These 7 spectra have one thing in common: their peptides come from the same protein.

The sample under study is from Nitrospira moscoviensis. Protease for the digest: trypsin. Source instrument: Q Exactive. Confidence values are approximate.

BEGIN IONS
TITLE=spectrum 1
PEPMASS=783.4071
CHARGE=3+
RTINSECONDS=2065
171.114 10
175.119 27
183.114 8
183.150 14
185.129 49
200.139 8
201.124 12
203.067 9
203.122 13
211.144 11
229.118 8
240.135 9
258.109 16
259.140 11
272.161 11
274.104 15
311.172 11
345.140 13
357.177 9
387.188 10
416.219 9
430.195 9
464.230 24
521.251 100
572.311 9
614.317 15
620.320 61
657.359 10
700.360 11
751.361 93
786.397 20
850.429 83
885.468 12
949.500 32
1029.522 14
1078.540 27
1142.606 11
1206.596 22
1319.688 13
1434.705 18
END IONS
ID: ALSDAGVTAKDIQEVVMVGGMTR
Reliability: almost certain, 99%
Assigned peaks:
- y1, 175.119
- int LS-H2O, 183.114
- b2, 185.129
- int AK, 200.139
- int LS, 201.124
- int SD, 203.067
- int DI, 229.118
- int QE, 258.109
- y2-NH3, 259.140
- b3, 272.161
- int SDA, 274.104
- int DIQ, 357.177
- b4, 387.188
- y4, 464.230
- y5, 521.251
- b7, 614.317
- y6, 620.320
- b14^2, 700.360
- y7, 751.361
- b9, 786.397
- y8, 850.429
- y9, 949.500
- b11, 1029.522
- y10, 1078.540
- b12, 1142.606
- y11, 1206.596
- y12, 1319.688
- y13, 1434.705

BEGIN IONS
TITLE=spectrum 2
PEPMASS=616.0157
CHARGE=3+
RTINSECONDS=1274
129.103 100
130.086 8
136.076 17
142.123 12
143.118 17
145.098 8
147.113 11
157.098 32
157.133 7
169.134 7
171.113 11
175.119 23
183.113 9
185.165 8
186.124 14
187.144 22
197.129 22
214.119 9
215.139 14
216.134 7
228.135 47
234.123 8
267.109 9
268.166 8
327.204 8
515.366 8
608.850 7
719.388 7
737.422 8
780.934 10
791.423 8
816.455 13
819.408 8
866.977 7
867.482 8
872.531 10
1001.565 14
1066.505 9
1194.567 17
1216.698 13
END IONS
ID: ITASSGLSKEEVEKLVR
Reliability: almost certain, 99%
Assigned peaks:
- y1, 175.119
- a2, 187.144
- b2-H2O, 197.129
- b2, 215.139
- b3-H2O, 268.166
- y4, 515.366
- y10^2, 608.850
- y13^2, 737.422
- y14^2, 780.934
- y15^2, 816.455
- y16^2, 866.977
- y16^2 isotope, 867.482
- y7, 872.531
- y8, 1001.565
- y10, 1216.698

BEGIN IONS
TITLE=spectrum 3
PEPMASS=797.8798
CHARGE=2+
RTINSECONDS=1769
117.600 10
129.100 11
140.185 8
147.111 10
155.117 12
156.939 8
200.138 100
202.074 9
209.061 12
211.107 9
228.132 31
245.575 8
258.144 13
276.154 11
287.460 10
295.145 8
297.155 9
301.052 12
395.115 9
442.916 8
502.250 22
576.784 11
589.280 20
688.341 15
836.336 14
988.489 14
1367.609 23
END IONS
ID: NISEYGDKVSPEEK
Reliability: almost certain, 99%
Assigned peaks:
- y1-H2O, 129.100
- y1, 147.111
- a2, 200.138
- b2-NH3, 211.107
- b2, 228.132
- y2-H2O, 258.144
- y2, 276.154
- b3-H2O, 297.155
- y4, 502.250
- y5, 589.280
- y6, 688.341
- y9, 988.489
- y12, 1367.609

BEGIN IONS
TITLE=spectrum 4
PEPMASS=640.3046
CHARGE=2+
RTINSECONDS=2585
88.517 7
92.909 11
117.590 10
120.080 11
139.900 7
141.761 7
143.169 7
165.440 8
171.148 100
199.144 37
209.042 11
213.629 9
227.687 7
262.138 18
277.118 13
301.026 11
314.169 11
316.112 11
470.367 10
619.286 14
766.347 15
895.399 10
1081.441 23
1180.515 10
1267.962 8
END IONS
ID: VVDAEFEEVDK
Reliability: almost certain, 99%
Assigned peaks:
- F immonium, 120.080
- a2, 171.148
- b2, 199.144
- y2, 262.138
- int EF, 277.118
- b3, 314.169
- int DAE, 316.112
- y5, 619.286
- y6, 766.347
- y7, 895.399
- y9, 1081.441
- y10, 1180.515

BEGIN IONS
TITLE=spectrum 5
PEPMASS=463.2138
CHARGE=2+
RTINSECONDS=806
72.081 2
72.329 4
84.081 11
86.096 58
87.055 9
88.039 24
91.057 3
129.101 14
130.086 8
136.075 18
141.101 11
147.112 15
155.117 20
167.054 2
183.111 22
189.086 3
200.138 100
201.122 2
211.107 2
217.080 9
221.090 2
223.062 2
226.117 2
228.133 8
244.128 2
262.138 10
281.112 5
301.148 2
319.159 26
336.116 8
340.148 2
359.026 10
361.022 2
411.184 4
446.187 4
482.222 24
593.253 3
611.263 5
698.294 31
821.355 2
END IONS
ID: NISEYGDK
Reliability: almost certain, 99%
Assigned peaks:
- K-NH3 immonium, 84.081
- L/I immonium, 86.096
- a1, 87.055
- D immonium, 88.039
- y1-H2O, 129.101
- y1-NH3, 130.086
- Y immonium, 136.075
- y1, 147.112
- int IS-H2O, 183.111
- int SE-CO, 189.086
- a2, 200.138
- int IS, 201.122
- b2-NH3, 211.107
- int SE, 217.080
- int YG, 221.090
- b2, 228.133
- y2-H2O, 244.128
- y2, 262.138
- y3-H2O, 301.148
- y3, 319.159
- int YGD, 336.116
- y4, 482.222
- y5-H2O, 593.253
- y5, 611.263
- y6, 698.294

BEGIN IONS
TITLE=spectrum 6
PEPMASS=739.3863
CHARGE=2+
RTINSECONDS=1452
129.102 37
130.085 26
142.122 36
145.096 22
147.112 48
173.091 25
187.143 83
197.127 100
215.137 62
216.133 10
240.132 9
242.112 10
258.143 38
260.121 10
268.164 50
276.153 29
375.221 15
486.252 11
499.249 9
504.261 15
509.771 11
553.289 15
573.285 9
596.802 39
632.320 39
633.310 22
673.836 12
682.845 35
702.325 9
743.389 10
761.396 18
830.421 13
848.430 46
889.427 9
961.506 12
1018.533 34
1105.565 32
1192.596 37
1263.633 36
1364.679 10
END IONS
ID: ITASSGLSKEEVEK
Reliability: almost certain, 99%
Assigned peaks:
- y1-H2O, 129.102
- y1-NH3, 130.085
- int TA-CO, 145.096
- y1, 147.112
- int TA, 173.091
- a2, 187.143
- b2-H2O, 197.127
- b2, 215.137
- int SK, 216.133
- int TAS-H2O, 242.112
- y2-H2O, 258.143
- int TAS, 260.121
- b3-H2O, 268.164
- y2, 276.153
- y3, 375.221
- y4-H2O, 486.252
- b6-H2O, 499.249
- y4, 504.261
- y9^2, 509.771
- y10^2, 553.289
- y11^2, 596.802
- y12^2, 632.320
- y5, 633.310
- y13-H2O^2, 673.836
- y13^2, 682.845
- y6-H2O, 743.389
- y6, 761.396
- y7-H2O, 830.421
- y7, 848.430
- y8, 961.506
- y9, 1018.533
- y10, 1105.565
- y11, 1192.596
- y12, 1263.633
- y13, 1364.679

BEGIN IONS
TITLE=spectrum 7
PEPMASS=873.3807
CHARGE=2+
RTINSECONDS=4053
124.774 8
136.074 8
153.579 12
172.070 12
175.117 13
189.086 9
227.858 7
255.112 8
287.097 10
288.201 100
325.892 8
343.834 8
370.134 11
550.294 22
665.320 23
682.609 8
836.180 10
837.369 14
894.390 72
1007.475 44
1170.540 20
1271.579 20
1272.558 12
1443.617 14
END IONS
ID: STNGDTYLGGDDFDLR
Reliability: almost certain, 99%
Assigned peaks:
- Y immonium, 136.074
- int NG, 172.070
- y1, 175.117
- b2, 189.086
- int NGD, 287.097
- y2, 288.201
- y4, 550.294
- y5, 665.320
- y7, 837.369
- y8, 894.390
- y9, 1007.475
- y10, 1170.540
- y11, 1271.579
- y13, 1443.617

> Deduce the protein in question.
Chaperone protein DnaK (dnaK, A0A0K2GDF1).

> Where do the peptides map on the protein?
STNGDTYLGGDDFDLR (215-230), ALSDAGVTAKDIQEVVMVGGMTR (318-340), ITASSGLSKEEVEK (496-509), ITASSGLSKEEVEKLVR (496-512), NISEYGDK (544-551), NISEYGDKVSPEEK (544-557), VVDAEFEEVDK (626-636).

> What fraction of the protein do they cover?
Of 639 residues, they cover 81 (13%).